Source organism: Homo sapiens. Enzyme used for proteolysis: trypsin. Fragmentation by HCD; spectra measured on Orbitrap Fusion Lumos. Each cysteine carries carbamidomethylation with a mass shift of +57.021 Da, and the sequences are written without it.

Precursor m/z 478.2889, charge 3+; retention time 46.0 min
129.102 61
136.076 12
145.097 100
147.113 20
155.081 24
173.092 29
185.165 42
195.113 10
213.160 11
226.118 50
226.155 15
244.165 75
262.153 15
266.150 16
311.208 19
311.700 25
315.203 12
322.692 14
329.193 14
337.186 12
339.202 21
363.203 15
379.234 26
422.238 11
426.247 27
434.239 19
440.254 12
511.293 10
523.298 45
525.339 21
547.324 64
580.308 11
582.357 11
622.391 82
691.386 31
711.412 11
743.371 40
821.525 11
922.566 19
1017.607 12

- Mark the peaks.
  147.11: y1 +K, 244.17: y2 +P, 315.20: y3 +A, 525.34: y5 +PL, 622.39: y6 +P, 311.70: y6^2+, 821.53: y8 +AK, 922.57: y9 +T, 582.36: y12^2+ +GAL, 173.09: b2 +TA, 129.10: y1-18, 226.16: y2-18, 155.08: b2-18, 145.10: a2, 195.11: internal PP, 226.12: internal APG, 339.20: internal PGAL, 379.23: internal PPLA

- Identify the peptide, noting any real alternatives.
  * TAPGALTAKPPLAPK (near certain, 99%)